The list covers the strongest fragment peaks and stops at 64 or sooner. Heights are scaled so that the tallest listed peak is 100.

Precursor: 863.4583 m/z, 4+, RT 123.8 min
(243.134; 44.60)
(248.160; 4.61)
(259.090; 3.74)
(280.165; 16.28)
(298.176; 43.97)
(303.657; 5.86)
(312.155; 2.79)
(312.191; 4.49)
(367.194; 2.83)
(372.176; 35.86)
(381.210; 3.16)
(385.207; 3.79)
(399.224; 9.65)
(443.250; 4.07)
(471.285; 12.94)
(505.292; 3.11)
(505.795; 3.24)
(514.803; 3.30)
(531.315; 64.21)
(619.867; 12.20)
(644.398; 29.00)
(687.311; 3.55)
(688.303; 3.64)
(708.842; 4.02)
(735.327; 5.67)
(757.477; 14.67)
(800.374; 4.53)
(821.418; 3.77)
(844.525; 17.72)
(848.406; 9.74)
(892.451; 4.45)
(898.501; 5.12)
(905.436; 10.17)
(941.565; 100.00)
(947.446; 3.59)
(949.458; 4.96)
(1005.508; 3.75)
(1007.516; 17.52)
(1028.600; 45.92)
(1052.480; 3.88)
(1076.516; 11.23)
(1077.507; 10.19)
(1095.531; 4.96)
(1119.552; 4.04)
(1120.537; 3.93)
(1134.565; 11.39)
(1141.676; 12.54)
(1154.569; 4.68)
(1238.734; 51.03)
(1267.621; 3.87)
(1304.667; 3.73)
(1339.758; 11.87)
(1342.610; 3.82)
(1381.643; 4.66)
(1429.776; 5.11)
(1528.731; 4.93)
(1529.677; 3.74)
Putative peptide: IEEVGSANFFGITKDNEFITPLSPSILPSVTK (confidence 0.90)
Modifications: none; Molecular formula: C158H248N36O50; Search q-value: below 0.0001; Source protein: Branched-chain-amino-acid aminotransferase (IGS65_002285, A0AAX1K3V3); Species: Streptococcus mutans; Measured neutral mass: 3449.804 Da; Order not fixed by the main ion series: I1-E2, V4-N8, F10-T20, P28-V30, T31-K32
Ion assignments: 243.134 b_2; 248.160 y_2; 259.090 int. EE; 280.165 int. PLS-H2O; 298.176 int. PLS; 312.191 int. ITP; 372.176 b_3; 385.207 int. LSPS; 399.224 int. TPLS; 471.285 y_9^2; 505.795 y_10-H2O^2; 514.803 y_10^2; 531.315 y_5; 619.867 y_12^2; 644.398 y_6; 757.477 y_7; 800.374 b_8; 844.525 y_8; 941.565 y_9; 947.446 b_9; 1028.600 y_10; 1076.516 b_10-H2O; 1141.676 y_11; 1238.734 y_12

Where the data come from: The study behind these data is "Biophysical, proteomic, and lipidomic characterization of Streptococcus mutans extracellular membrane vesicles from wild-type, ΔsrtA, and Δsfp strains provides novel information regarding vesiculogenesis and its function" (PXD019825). The sample comes from Streptococcus mutans serotype C. Conditions of this sample: material: cytoplasmic membrane; medium: Terleckyj defined medium; genotype: wild type. The peptides result from digestion with trypsin. The mass spectrometer was Q Exactive HF.